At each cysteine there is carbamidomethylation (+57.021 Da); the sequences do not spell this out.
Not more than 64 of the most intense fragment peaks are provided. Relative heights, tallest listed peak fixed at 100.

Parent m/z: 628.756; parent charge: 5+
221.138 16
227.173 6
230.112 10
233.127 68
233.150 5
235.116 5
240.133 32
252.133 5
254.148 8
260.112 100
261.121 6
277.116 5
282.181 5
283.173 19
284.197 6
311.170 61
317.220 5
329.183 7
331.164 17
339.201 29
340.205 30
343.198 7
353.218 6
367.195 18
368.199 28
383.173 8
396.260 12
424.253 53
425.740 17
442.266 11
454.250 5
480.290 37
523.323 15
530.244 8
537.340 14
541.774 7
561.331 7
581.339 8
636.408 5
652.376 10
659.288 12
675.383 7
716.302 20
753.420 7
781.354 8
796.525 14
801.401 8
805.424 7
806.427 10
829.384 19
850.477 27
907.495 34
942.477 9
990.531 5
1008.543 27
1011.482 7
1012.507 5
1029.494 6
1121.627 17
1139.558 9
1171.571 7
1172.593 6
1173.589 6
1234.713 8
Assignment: LVPAAAIPPGMFEGLLSAAVLLTGPTATPHVK
Certainty: 90%
Alternatives: none in contention
Molecular formula: C146H239N35O39S | Explained intensity: 47% | Backbone bonds with an ion: 11 of 31 | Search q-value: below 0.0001 | From protein: YhdP central domain-containing protein (NITMOv2_3250, A0A0K2GFA7) | Protein's organism: Nitrospira moscoviensis | Neutral mass: 3138.744 Da
Peak labels: internal SAA at 230.112, internal PAA at 240.133, internal PPG at 252.133, internal AIP at 282.181, internal GLL at 284.197, internal PAAA at 311.170, internal SAAV at 329.183, internal VPAA at 339.201, internal LSAA at 343.198, internal AAIP at 353.218, internal PPGM at 383.173, internal PAAAI at 424.253, y8++ at 425.740, y9++ at 454.250, y4 at 480.290, b6 at 523.323, internal PPGMF at 530.244, y5 at 581.339, b7 at 636.408, y6 at 652.376, internal PPGMFE at 659.288, y7 at 753.420, y8 at 850.477, y9 at 907.495, y10-H2O at 990.531, y10 at 1008.543, y11 at 1121.627, y12 at 1234.713

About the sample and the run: The analysed material came from Nitrospira moscoviensis. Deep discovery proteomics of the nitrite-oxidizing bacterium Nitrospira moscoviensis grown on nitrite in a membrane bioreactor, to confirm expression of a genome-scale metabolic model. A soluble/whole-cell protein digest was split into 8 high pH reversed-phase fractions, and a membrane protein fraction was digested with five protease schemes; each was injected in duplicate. Proteins were proteolysed with trypsin. Data were collected on Q Exactive.